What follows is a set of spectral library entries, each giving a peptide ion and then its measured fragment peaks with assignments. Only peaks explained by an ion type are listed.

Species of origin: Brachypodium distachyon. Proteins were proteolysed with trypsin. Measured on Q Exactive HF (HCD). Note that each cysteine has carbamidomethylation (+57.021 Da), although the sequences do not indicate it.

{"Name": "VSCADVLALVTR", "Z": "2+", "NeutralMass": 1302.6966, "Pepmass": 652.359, "data": [[1117.6003,34,"y10+"],[957.5714,78,"y9+"],[886.5387,96,"y8+"],[771.5104,35,"y7+"],[672.4423,100,"y6+"],[559.3597,71,"y5+"],[488.3180,35,"y4+"],[434.1340,24,"SCAD internal"],[375.2332,33,"y3+"],[347.1000,42,"CAD internal"],[329.1262,38,"b3-H2O+"],[276.1680,28,"y2+"],[175.1193,33,"y1+"],[159.1130,26,"a2+"],[133.0431,61,"imm C(cam)"]]}
Estimated probability: 0.99

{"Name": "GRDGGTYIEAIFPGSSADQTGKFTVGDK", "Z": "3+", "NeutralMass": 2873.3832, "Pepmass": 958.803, "data": [[1741.8571,17,"y17+"],[1594.7729,87,"y16+"],[1497.7241,18,"y15+"],[1280.6278,91,"b12+"],[1266.6208,11,"y12+"],[1252.6348,28,"a12+"],[1195.5876,19,"y11+"],[1133.5618,93,"b11+"],[1105.5653,26,"a11+"],[1020.4743,100,"b10+"],[952.5107,14,"y9+"],[949.4388,31,"b9+"],[871.4248,23,"y17++"],[851.4650,22,"y8+"],[820.3959,16,"b8+"],[797.8897,73,"y16++"],[707.3066,21,"b7+"],[666.3434,18,"y6+"],[567.2831,11,"b11++"],[519.2726,13,"y5+"],[515.2101,18,"PGSSAD internal"],[510.7415,45,"b10++"],[501.7344,13,"b10-H2O++"],[475.2216,42,"b9++"],[418.2293,13,"y4+"],[333.1932,16,"GKF internal"],[319.1618,35,"y3+"],[147.1127,27,"y1+"],[136.0756,14,"imm Y"],[130.0863,16,"y1-NH3+"],[129.1024,37,"y1-H2O+"],[120.0811,80,"imm F"]]}
Estimated probability: 0.99

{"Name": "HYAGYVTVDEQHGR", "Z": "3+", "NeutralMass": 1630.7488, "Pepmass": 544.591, "data": [[941.4421,39,"y8+"],[840.3945,28,"y7+"],[774.3592,18,"b7-H2O+"],[741.3279,77,"y6+"],[691.3220,32,"b6+"],[626.3001,38,"y5+"],[592.2515,65,"b5+"],[564.2594,23,"a5+"],[497.2593,20,"y4+"],[429.1875,17,"b4+"],[369.1983,27,"y3+"],[301.1283,44,"b2+"],[273.1337,36,"a2+"],[232.1400,33,"y2+"],[175.1189,36,"y1+"],[136.0756,58,"imm Y"],[110.0716,100,"imm H"]]}
Estimated probability: 0.99

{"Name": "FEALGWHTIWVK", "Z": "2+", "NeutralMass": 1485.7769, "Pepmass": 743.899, "data": [[1210.6637,12,"y10+"],[1139.6167,12,"y9+"],[1026.5510,36,"y8+"],[969.5228,13,"y7+"],[783.4539,27,"y6+"],[646.3869,11,"y5+"],[432.2615,23,"y3+"],[348.1557,83,"b3+"],[277.1186,100,"b2+"],[249.1230,68,"a2+"],[246.1806,25,"y2+"],[159.0918,30,"imm W"],[147.1128,54,"y1+"],[130.0865,37,"y1-NH3+"],[129.1024,53,"y1-H2O+"],[120.0811,82,"imm F"],[110.0716,13,"imm H"]]}
Estimated probability: 0.99